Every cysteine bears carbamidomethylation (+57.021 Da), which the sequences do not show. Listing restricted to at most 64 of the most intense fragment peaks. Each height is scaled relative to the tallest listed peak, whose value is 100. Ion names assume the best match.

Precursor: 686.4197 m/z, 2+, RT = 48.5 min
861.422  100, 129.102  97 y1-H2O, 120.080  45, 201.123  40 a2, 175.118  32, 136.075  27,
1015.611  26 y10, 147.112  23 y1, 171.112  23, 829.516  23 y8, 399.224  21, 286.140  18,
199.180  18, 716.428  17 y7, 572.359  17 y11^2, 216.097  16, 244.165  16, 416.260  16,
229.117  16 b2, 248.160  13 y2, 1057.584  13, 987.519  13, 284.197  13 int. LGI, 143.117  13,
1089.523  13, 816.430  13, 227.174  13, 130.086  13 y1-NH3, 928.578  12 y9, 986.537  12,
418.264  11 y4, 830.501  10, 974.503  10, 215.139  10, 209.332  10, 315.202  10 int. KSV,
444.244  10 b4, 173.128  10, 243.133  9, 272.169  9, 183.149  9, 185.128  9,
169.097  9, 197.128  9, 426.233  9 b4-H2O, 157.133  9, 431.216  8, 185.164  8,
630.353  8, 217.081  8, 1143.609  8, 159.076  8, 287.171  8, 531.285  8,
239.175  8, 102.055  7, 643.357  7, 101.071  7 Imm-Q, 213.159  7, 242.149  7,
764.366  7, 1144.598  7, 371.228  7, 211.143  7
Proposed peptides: {"DLKSVLGQLGITK": "firm, 99%"}
Formula: C61H110N16O19
Monoisotopic mass: 1370.8133 Da
Error: +8.4 ppm
Matched intensity: 35%
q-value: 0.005
Protein: Alpha-1-antitrypsin (SERPINA1, P01009)
Protein's organism: Homo sapiens
Peptide ends: one end was not made by the enzyme

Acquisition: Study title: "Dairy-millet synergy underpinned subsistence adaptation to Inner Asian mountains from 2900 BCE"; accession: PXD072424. Biological source: Homo sapiens. Sample details: material: dental calculus; extract: EDTA demineralization, FASP tryptic digest. Proteolytic enzyme: trypsin. Acquisition was done on Q Exactive HF.